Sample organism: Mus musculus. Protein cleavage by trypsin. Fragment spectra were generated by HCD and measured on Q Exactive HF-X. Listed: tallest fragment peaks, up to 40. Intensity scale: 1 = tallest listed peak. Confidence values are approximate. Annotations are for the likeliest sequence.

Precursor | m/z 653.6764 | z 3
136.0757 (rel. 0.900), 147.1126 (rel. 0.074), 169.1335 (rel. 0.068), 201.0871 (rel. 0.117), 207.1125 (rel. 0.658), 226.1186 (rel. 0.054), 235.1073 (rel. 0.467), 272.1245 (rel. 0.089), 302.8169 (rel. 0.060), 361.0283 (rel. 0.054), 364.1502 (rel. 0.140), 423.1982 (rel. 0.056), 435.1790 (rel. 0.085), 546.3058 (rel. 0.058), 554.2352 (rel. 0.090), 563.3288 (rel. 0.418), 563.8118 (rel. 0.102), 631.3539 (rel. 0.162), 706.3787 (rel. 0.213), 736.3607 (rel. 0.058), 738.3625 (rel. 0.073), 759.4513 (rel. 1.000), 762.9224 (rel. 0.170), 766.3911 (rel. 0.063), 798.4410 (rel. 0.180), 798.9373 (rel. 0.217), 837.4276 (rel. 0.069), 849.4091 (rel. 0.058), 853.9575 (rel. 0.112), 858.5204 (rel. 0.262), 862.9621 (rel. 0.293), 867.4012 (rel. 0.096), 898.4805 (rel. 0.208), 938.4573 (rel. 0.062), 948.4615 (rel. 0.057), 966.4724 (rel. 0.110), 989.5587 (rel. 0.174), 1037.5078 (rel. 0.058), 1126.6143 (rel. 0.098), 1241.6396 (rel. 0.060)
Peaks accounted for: immonium Y at 136.0757, y1 at 147.1126, int AE at 201.0871, a2 at 207.1125, b2 at 235.1073, int AEA at 272.1245, b3 at 364.1502, int GLDH at 423.1982, y4-NH3 at 546.3058, y4 at 563.3288, y9++ at 563.8118, y12++ at 706.3787, b14-H2O++ at 738.3625, y6 at 759.4513, y13++ at 762.9224, y14++ at 798.4410, y14++ isotope at 798.9373, y15-H2O++ at 853.9575, y7 at 858.5204, y15++ at 862.9621, y16++ at 898.4805, y8 at 989.5587, y9 at 1126.6143, y10 at 1241.6396
Plausible peptides:
1. YAEALGLDHMVPVPYRK: 99%
Mods: none; Calculated monoisotopic mass: 1958.0084 Da; Mass error: -0.5 ppm; Matched intensity: 84%; Precursor neutral mass: 1958.007 Da; Stretches of unproven order: G6-L7, P12-V13, P14-R16